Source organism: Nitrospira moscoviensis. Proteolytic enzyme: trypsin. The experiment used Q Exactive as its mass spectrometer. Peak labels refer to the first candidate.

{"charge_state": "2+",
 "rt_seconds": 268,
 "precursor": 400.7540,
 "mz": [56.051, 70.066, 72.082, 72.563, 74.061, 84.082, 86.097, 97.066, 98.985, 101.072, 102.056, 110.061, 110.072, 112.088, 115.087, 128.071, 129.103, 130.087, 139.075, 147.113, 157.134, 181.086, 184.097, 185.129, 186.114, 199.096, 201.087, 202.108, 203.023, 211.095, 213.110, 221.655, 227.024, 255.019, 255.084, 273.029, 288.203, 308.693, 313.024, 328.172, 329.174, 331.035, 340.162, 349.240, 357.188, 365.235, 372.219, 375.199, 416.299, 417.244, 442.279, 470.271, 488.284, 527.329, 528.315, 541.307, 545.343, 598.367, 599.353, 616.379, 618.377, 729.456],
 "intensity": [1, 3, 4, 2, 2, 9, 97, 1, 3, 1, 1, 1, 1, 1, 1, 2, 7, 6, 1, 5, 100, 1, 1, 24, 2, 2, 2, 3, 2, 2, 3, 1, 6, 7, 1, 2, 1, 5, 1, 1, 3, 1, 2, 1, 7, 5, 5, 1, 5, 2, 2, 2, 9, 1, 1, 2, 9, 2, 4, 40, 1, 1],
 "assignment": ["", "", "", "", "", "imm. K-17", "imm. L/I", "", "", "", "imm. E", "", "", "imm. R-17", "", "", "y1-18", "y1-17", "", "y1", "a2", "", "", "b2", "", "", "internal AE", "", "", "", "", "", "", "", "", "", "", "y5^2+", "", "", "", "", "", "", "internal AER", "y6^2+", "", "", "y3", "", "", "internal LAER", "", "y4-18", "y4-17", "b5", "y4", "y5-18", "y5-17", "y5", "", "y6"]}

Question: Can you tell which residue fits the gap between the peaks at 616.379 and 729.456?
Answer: The gap is 113.077, which matches leucine or isoleucine (L/I), residue mass 113.084.

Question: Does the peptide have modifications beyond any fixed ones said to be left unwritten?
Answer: No, none.

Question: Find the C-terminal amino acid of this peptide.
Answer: Residue: lysine (K).

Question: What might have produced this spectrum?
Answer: ALAERIK
Certainty: confident

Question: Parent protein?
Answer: Putative Monoheme cytochrome c (NITMOv2_0733, A0A0K2G8I5), residues 128 to 134.

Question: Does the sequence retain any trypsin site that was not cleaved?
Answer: 1, namely after R5.

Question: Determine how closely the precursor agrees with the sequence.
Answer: +2.3 ppm, based on a calculated m/z of 400.7531.